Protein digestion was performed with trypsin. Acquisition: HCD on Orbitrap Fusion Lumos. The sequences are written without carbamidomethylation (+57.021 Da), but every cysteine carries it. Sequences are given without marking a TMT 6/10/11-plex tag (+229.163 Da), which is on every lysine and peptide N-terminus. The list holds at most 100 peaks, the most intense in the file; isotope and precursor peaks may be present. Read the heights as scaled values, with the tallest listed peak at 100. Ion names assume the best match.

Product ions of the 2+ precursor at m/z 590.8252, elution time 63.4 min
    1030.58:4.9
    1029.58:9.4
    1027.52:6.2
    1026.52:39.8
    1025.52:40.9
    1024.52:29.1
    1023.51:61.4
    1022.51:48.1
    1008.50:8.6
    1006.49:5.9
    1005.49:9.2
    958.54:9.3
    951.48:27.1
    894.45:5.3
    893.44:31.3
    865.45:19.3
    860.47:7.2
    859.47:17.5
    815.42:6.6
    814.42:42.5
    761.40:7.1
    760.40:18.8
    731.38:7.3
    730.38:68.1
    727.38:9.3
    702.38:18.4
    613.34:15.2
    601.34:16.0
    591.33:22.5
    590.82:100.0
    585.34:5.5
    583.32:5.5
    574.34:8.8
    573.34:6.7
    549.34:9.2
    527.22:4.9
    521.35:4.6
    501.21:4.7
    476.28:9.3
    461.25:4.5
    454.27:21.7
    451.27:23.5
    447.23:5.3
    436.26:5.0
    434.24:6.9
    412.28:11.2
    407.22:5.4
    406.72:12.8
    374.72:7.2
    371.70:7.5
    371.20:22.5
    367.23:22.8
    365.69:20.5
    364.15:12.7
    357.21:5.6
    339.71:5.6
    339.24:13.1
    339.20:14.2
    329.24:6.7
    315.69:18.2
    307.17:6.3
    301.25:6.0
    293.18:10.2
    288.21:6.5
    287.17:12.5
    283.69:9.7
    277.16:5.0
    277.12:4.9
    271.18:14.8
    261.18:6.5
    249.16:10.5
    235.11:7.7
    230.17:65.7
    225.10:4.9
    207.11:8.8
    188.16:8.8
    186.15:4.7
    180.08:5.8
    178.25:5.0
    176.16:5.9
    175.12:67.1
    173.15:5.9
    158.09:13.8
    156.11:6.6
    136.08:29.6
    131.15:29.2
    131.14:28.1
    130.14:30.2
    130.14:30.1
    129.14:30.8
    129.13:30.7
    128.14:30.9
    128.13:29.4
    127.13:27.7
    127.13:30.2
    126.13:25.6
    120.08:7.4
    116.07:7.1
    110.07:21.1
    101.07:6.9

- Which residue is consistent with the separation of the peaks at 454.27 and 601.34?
  The residue mass of phenylalanine (F) is 147.07, which matches the gap of 147.07.

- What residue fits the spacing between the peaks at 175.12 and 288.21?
  The separation is 113.09, consistent with leucine or isoleucine (L/I) at residue mass 113.08.

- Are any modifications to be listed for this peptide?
  No, there is none to report.

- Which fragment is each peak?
  175.12 = y1 +R, 288.21 = y2 +L, 451.27 = y3 +Y, 727.38 = y5 +FE, 814.42 = y6 +S, 367.23 = b1 +H, 454.27 = b2 +S, 601.34 = b3 +F, 730.38 = b4 +E, 365.69 = b4++, 893.44 = b5 +Y, 447.23 = b5++, 158.09 = y1-NH3, 271.18 = y2-NH3, 434.24 = y3-NH3, 436.26 = b2-H2O, 583.32 = b3-H2O, 339.24 = a1, 573.34 = a3, 702.38 = a4, 865.45 = a5, 590.82 = prec++, 364.15 = SFE internal, 527.22 = SFEY internal, 110.07 = immonium H, 120.08 = immonium F, 136.08 = immonium Y, 230.17 = whole tag, 126.13 = reporter, 127.13 = reporter, 127.13 = reporter, 128.13 = reporter, 128.14 = reporter, 129.13 = reporter, 129.14 = reporter, 130.14 = reporter, 130.14 = reporter, 131.14 = reporter, 131.15 = reporter, 591.33 = prec++ isotope, 731.38 = b4 isotope, 815.42 = y6 isotope, 894.45 = b5 isotope

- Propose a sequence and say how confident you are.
  HSFEYLR, probability 99%

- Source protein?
  Asparagine--tRNA ligase (asnS, Q24MK1), residues 113 to 119.

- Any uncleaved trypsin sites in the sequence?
  No, none.

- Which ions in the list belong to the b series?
  b1, b2, b3, b4 and b5.